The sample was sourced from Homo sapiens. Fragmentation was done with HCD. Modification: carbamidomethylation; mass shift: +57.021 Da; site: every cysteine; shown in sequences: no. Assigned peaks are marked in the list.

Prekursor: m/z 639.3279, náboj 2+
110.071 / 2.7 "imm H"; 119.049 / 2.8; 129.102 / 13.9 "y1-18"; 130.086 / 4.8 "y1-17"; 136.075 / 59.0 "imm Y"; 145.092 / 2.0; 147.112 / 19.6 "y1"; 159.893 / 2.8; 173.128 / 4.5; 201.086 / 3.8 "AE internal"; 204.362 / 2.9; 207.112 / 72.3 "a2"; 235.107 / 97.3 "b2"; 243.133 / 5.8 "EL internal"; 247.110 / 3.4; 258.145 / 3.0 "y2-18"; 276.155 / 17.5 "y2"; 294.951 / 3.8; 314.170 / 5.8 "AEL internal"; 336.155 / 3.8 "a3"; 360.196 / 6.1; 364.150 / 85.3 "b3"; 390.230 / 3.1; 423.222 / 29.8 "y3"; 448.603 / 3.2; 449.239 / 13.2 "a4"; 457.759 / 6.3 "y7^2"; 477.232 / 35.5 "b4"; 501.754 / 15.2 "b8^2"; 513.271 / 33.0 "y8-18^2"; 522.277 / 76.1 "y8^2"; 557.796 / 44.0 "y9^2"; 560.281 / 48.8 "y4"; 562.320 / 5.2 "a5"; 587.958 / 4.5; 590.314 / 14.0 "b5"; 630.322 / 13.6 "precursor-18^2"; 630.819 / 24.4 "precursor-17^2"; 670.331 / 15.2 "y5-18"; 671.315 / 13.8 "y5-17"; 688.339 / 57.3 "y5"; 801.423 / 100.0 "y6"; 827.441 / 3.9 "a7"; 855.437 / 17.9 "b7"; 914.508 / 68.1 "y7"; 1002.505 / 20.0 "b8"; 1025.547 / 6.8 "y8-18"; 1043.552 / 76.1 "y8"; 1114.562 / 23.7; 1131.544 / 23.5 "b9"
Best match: YAELLQHFEK (0.99)
Molecular formula: C60H88N14O17
Precursor mass error: -3.1 ppm
Explained intensity: 95%
Backbone bonds with an ion: 9 of 9
Source protein: Protein VAC14 homolog (VAC14, Q08AM6)